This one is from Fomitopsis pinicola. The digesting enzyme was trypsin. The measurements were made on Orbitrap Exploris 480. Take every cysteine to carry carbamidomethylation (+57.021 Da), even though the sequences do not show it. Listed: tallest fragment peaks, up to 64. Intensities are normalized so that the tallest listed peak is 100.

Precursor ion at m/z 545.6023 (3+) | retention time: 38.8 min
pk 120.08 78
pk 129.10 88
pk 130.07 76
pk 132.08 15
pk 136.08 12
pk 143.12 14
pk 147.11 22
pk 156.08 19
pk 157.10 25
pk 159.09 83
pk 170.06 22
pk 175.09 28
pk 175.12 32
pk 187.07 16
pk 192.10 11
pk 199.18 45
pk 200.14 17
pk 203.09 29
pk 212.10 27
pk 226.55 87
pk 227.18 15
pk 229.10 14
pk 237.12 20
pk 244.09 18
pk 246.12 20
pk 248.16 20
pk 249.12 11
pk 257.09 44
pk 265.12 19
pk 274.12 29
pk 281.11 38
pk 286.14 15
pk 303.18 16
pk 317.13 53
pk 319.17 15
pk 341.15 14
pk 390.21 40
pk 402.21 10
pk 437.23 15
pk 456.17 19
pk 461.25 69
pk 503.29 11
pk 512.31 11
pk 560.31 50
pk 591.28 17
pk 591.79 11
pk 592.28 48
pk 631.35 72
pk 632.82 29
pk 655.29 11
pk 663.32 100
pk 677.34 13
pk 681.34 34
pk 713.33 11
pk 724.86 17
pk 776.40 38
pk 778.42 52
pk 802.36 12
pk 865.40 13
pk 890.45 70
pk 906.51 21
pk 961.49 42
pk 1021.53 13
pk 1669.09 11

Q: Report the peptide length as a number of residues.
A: A total of 15 residues.

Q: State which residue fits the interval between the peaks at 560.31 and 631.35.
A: The difference is 71.04, which corresponds to alanine (A), residue mass 71.04.

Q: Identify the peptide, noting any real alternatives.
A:
* WSPNEDKFAVASGAR, 99%

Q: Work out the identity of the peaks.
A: y1 175.12; y3 303.18; y4 390.21; y5 461.25; y6 560.31; y7 631.35; y8 778.42; y9 906.51; y12++ 632.82; y13++ 681.34; y14++ 724.86; b2 274.12; a2 246.12; internal PNE 341.15; internal PNED 456.17; F immonium 120.08; W immonium 159.09

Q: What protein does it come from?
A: Actin-related protein 2/3 complex subunit (DAEQUDRAFT_726072, A0A165QPY8, Daedalea quercina), residues 115 to 129 (shared; other genes: 1).

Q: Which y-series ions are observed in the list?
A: y1, y3, y4, y5, y6, y7, y8, y9, y12, y13 and y14.

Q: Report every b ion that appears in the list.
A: b2.

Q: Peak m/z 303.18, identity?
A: m/z 303.18: y3, the last 3 residues (GAR), charge 1+.